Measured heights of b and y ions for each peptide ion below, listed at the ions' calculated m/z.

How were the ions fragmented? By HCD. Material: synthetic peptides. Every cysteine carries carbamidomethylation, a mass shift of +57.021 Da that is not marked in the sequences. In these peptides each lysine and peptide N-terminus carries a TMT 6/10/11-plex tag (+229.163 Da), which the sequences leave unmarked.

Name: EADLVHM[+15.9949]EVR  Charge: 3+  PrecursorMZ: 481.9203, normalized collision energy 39
  175.119:12 <y1+>
  274.187:28 <y2+>
  344.166:6 <y5++>
  359.213:6 <b1+>
  403.230:9 <y3+>
  430.250:7 <b2+>
  447.748:4 <b6++>
  545.277:100 <b3+>
  550.265:6 <y4+>
  658.361:45 <b4+>
  687.324:4 <y5+>
  757.429:19 <b5+>

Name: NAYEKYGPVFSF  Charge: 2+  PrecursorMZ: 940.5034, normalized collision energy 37
  166.086:6 <y1+>
  253.118:9 <y2+>
  344.213:34 <b1+>
  400.187:4 <y3+>
  415.250:31 <b2+>
  578.314:24 <b3+>
  596.308:4 <y5+>
  614.342:35 <b6++>
  642.853:100 <b7++>
  653.329:2 <y6+>
  691.379:32 <b8++>
  707.356:41 <b4+>
  740.914:67 <b9++>
  814.448:24 <b10++>
  857.964:9 <b11++>
  1064.614:11 <b5+>
  1173.651:9 <y8+>
  1227.677:9 <b6+>
  1284.699:12 <b7+>
  1302.693:4 <y9+>
  1465.756:3 <y10+>
  1480.820:2 <b9+>
  1536.794:4 <y11+>

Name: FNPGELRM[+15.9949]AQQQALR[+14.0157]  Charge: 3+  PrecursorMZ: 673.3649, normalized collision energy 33
  189.135:35 <y1+>
  302.219:4 <y2+>
  373.256:4 <y3+>
  377.239:18 <b1+>
  488.256:2 <y8++>
  491.282:43 <b2+>
  501.314:3 <y4+>
  522.295:10 <b7++>
  595.813:3 <b8++>
  622.848:100 <y10++>
  629.373:9 <y5+>
  631.332:13 <b9++>
  645.356:12 <b4+>
  695.361:8 <b10++>
  757.432:8 <y6+>
  759.390:7 <b11++>
  764.407:14 <y13++>
  774.398:95 <b5+>
  821.428:12 <y14++>
  823.420:9 <b12++>
  828.469:13 <y7+>
  858.938:12 <b13++>
  887.482:12 <b6+>
  915.480:9 <b14++>
  975.504:3 <y8+>

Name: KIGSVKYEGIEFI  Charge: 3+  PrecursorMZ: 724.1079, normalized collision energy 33
  132.102:30 <y1+>
  279.170:80 <y2+>
  294.218:15 <b1++>
  350.760:20 <b2++>
  379.270:10 <b3++>
  422.786:10 <b4++>
  472.321:10 <b5++>
  587.428:10 <b1+>
  650.950:25 <b6++>
  732.481:20 <b7++>
  797.003:25 <b8++>
  825.513:40 <b9++>
  882.055:50 <b10++>
  946.577:100 <b11++>
  1020.111:15 <b12++>

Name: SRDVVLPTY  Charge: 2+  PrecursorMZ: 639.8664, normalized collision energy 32
  182.081:6 <y1+>
  283.129:19 <y2+>
  344.203:9 <b4++>
  380.182:55 <y3+>
  393.737:25 <b5++>
  450.279:61 <b6++>
  473.303:2 <b2+>
  493.266:7 <y4+>
  498.806:39 <b7++>
  549.329:31 <b8++>
  588.330:12 <b3+>
  687.399:7 <b4+>
  786.467:41 <b5+>
  899.551:100 <b6+>
  1097.652:6 <b8+>